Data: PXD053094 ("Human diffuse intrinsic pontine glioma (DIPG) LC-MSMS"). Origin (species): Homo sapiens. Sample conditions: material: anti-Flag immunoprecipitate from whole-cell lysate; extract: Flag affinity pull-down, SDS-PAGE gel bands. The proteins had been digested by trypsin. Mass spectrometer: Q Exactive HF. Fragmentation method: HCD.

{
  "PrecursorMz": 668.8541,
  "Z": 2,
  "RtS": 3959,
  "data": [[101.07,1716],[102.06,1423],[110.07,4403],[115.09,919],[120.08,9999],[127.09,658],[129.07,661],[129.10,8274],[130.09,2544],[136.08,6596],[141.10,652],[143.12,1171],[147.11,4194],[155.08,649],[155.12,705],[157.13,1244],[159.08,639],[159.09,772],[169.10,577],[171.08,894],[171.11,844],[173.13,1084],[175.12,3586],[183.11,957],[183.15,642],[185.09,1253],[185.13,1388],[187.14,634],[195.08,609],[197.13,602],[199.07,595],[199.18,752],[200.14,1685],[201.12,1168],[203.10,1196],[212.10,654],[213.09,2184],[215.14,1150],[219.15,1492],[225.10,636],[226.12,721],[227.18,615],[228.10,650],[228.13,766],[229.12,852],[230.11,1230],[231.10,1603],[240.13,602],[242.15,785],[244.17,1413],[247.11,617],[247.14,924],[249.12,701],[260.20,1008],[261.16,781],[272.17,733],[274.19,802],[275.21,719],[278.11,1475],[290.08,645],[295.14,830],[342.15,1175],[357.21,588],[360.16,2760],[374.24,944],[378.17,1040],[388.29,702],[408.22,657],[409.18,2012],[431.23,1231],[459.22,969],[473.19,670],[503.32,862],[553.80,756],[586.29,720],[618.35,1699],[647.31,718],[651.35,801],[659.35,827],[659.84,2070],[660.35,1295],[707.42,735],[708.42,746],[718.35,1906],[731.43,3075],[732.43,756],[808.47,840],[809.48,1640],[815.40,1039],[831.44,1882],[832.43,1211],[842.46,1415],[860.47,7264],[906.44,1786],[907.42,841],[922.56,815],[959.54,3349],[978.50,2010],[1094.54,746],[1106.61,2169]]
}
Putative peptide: ETFVEIDDLKK (confidence 0.99)
Elemental formula: C60H97N13O21 | Theoretical neutral mass: 1335.6922 Da | Precursor error: +1.1 ppm | Organism: Homo sapiens
Fragment ions:
m/z 102.06: a1
m/z 120.08: F immonium
m/z 129.10: y1-H2O
m/z 130.09: y1-NH3
m/z 147.11: y1
m/z 203.10: a2
m/z 213.09: b2-H2O
m/z 231.10: b2
m/z 275.21: y2
m/z 357.21: y6-H2O^2
m/z 360.16: b3-H2O
m/z 378.17: b3
m/z 388.29: y3
m/z 459.22: b4-H2O
m/z 473.19: int. EIDD
m/z 503.32: y4
m/z 553.80: y9^2
m/z 618.35: y5
m/z 659.84: prec-H2O^2
m/z 731.43: y6
m/z 842.46: y7-H2O
m/z 860.47: y7
m/z 959.54: y8
m/z 1106.61: y9